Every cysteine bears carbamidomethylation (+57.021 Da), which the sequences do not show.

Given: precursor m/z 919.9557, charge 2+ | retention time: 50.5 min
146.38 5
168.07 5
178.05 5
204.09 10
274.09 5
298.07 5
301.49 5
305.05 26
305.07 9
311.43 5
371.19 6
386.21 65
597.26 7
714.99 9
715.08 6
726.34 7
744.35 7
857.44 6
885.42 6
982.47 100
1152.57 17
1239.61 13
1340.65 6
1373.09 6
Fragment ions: y11 982.47 | y4 386.21 | y13 1152.57 | y14 1239.61 | b8-H2O 726.34 | b8 744.35 | y15 1340.65 | b9 857.44 | y10 885.42 | b4 371.19
Likeliest peptide: AALDQTSGLPGGAAQDPGGR
Conf.: 90%
Elemental formula: C75H123N25O29
Monoisotopic mass: 1837.8919 Da
Share of listed intensity explained: 68%
Cleavages seen: 8 of 19
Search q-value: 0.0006
Protein match: A disintegrin and metalloproteinase with thrombospondin motifs 2 (Adamts2, Q8C9W3)
Position in protein: 88-107

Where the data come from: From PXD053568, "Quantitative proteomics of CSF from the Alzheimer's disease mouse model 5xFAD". organism=Mus musculus. 5 µL CSF digested with LysC/trypsin in ammonium bicarbonate with deoxycholate, reduced and alkylated, STAGE-tip C18 desalting; EASY-nLC 1000, 120 min gradient, Q Exactive HF, DDA and DIA; label-free quantification. Sample details: material: cerebrospinal fluid. Proteins were cut into peptides with trypsin. Fragmentation: HCD; instrument: Q Exactive HF.